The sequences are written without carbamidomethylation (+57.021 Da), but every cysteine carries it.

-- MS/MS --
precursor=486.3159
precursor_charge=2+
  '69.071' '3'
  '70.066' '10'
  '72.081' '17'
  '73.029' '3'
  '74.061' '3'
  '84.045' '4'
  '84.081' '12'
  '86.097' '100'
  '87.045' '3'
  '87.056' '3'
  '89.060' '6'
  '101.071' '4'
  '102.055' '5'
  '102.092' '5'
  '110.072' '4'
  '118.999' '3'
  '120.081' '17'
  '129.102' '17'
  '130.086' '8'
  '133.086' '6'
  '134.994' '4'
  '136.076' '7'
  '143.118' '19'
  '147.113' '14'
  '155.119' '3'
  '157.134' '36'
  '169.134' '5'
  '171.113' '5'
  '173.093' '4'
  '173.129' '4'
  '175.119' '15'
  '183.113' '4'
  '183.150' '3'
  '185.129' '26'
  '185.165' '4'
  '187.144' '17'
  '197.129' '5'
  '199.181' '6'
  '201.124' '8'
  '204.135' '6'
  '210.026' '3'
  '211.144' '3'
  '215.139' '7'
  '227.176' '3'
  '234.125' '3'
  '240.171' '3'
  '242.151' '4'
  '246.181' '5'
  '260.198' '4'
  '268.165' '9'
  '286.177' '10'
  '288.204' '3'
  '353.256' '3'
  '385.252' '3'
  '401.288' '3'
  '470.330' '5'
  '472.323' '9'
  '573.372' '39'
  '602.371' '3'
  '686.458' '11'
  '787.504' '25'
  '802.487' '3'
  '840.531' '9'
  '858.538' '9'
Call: IATITALLR (confidence 0.99)
Mods: none; Formula: C44H82N12O12; Precursor error: -0.3 ppm; Matched intensity: 58%; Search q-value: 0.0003; Source protein: Translation initiation factor eIF2B subunit epsilon (GCD6, P32501); Residues: 586-594; Taxon: Saccharomyces cerevisiae
Fragment annotation: 175.119 (y1+); 288.204 (y2+); 401.288 (y3+); 472.323 (y4+); 573.372 (y5+); 686.458 (y6+); 787.504 (y7+); 858.538 (y8+); 185.129 (b2+); 286.177 (b3+); 385.252 (y7-H2O++); 840.531 (y8-H2O+); 268.165 (b3-H2O+); 157.134 (a2+); 173.093 (internal AT); 187.144 (internal TI-CO); 197.129 (internal TI-H2O); 199.181 (internal LL-CO); 215.139 (internal TI); 227.176 (internal LL); 74.061 (immonium T); 86.097 (immonium L/I)

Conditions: The study's record names Chlamydomonas reinhardtii and Saccharomyces cerevisiae. Experimental condition: material: cell lysate; medium: full medium with 2% glucose; extract: GFP-Trap co-immunoprecipitation, on-bead tryptic digest. The peptides result from digestion with trypsin. The mass spectrometer used for acquisition was Q Exactive HF. Where isotope peaks gave a fragment's charge, it was converted to its singly charged m/z.